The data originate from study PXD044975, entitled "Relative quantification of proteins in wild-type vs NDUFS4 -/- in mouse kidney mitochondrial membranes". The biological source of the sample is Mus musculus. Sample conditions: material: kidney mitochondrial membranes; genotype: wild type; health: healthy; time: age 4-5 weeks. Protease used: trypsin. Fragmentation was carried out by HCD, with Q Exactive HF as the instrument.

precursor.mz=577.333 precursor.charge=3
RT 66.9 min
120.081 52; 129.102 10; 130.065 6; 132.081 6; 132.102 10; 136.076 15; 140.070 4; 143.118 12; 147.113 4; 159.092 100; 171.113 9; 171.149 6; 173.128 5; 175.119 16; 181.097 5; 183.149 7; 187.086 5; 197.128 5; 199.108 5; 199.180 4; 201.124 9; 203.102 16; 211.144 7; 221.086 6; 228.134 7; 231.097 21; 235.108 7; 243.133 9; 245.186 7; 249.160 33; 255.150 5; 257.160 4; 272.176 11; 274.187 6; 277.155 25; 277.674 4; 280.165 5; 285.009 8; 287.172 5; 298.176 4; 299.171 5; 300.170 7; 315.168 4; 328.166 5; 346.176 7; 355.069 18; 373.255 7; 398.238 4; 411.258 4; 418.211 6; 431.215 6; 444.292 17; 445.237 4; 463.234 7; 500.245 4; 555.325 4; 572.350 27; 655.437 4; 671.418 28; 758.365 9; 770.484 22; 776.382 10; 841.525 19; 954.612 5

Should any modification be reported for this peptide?
No, none to report.

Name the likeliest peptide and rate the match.
TEVTPTFIAVVQAVVR (prob. 99%)

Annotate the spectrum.
175.119: y1, 274.187: y2, 373.255: y3, 444.292: y4, 572.350: y5, 671.418: y6, 770.484: y7, 841.525: y8, 954.612: y9, 231.097: b2, 431.215: b4, 776.382: b7, 257.160: y2-NH3, 555.325: y5-NH3, 758.365: b7-H2O, 203.102: a2, 280.165: int. VTP-H2O, 298.176: int. VTP, 299.171: int. VQA, 328.166: int. PTF-H2O, 346.176: int. PTF, 398.238: int. AVVQ, 120.081: imm(F)